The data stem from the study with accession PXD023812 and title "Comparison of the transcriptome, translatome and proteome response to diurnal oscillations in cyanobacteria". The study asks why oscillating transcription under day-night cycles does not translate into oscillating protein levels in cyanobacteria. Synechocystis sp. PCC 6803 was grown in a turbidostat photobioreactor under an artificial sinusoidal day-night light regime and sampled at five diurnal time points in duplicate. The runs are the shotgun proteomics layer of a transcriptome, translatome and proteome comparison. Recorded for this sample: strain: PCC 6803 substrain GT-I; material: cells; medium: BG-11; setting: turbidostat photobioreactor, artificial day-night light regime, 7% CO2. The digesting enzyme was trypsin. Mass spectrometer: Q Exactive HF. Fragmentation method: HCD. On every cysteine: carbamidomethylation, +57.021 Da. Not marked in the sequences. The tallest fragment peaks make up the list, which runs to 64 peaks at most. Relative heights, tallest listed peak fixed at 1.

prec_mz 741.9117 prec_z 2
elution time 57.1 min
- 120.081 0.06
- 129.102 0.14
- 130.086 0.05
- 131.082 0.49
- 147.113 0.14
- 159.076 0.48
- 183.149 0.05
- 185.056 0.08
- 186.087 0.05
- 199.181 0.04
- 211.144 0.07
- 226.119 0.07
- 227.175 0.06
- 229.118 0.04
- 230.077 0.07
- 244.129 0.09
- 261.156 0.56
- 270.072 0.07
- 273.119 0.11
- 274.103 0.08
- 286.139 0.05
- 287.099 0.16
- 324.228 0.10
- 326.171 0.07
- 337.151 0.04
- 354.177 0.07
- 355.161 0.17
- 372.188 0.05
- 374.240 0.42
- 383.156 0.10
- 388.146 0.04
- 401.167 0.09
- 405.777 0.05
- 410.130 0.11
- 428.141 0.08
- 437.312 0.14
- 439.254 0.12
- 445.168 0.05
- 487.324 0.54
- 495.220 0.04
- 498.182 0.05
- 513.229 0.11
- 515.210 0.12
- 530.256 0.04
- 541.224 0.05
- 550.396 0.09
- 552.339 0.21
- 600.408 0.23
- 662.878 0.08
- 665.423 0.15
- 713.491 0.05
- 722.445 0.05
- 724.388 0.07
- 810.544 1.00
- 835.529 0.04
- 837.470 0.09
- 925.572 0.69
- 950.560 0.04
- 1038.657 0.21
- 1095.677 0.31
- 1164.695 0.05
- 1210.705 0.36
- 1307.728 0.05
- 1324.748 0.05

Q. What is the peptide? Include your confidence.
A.
  SANN(+0.98)GIDPLLLINK (highly likely, 95%)

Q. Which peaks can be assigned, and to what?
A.
- y1-H2O, 129.10
- y1-NH3, 130.09
- a2, 131.08
- y1, 147.11
- b2, 159.08
- internal PL-CO, 183.15
- internal AN, 186.09
- internal LL-CO, 199.18
- internal PL, 211.14
- internal LL, 227.18
- internal ID, 229.12
- internal NN(+0.98), 230.08
- y2-NH3, 244.13
- y2, 261.16
- b3, 273.12
- internal N(+0.98)GI, 286.14
- internal NN(+0.98)G, 287.10
- internal PLL, 324.23
- internal IDP, 326.17
- y3, 374.24
- b4, 388.15
- internal N(+0.98)GID, 401.17
- y7(2+), 405.78
- b5-NH3, 428.14
- internal PLLL, 437.31
- internal IDPL, 439.25
- b5, 445.17
- y4, 487.32
- b6-NH3, 541.22
- internal PLLLI, 550.40
- y5, 600.41
- y12(2+), 662.88
- y6, 713.49
- y7, 810.54
- y8, 925.57
- y9, 1038.66
- y10, 1095.68
- y11, 1210.71
- y12-NH3, 1307.73
- y12, 1324.75

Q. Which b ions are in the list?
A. b2, b3, b4 and b5.

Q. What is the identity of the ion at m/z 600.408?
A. The identity of the m/z 600.408 peak is y5: the last 5 residues (LLINK), charge 1+.

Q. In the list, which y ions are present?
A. y1, y2, y3, y4, y5, y6, y7, y8, y9, y10, y11 and y12.

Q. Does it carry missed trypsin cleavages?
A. Count: 0.